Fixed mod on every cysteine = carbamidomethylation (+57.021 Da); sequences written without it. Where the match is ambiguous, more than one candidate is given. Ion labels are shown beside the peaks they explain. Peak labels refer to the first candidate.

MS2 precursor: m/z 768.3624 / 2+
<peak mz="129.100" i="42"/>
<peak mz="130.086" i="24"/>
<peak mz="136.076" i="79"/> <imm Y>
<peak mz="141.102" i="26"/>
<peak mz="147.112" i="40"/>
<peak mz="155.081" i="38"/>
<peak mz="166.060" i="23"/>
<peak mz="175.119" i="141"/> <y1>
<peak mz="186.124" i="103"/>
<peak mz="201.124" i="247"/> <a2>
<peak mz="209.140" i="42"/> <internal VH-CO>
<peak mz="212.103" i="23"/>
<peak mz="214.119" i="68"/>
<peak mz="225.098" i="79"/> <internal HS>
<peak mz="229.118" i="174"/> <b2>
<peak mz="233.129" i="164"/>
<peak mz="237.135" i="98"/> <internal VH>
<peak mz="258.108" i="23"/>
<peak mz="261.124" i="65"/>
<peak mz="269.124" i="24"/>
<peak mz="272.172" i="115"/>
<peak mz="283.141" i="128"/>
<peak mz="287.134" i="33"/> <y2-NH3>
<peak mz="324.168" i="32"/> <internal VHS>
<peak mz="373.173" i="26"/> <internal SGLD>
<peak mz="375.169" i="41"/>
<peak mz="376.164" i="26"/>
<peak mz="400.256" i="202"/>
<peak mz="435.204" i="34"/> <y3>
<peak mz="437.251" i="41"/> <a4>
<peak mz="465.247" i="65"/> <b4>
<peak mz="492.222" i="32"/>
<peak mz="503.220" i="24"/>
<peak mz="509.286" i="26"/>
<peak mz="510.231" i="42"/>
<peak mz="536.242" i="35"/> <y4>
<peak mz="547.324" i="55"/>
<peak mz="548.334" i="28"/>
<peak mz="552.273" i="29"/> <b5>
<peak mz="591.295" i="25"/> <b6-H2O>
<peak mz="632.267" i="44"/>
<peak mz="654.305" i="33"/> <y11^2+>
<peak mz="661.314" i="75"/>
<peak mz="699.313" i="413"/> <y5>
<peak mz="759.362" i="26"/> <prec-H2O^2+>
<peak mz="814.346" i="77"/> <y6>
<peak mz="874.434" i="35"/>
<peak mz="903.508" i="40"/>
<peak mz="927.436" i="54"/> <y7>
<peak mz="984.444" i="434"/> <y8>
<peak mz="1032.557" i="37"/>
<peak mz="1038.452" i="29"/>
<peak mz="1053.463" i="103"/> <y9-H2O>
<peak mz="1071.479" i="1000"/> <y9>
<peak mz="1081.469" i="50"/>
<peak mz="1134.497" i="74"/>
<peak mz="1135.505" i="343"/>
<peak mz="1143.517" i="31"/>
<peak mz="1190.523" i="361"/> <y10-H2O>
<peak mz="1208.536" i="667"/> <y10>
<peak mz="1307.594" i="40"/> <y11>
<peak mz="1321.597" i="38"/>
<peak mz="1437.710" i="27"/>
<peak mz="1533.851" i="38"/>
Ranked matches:
* DIVHSGLDYTMER (secure)
PTMs: none
Molecular formula: C65H102N18O23S
Calculated mass: 1534.7086 Da
Share of listed intensity explained: 66%
Bond coverage: 10 of 12
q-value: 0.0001
Precursor neutral mass: 1534.710 Da

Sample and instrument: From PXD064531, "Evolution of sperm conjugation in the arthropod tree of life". Sample conditions: organism: Cuerna striata; material: spermatostyles (pooled from several males); extract: SDS-PAGE gel slice, in-gel tryptic digest; fraction: gel slice 3. The protease here was trypsin. Instrument: Orbitrap Fusion Lumos.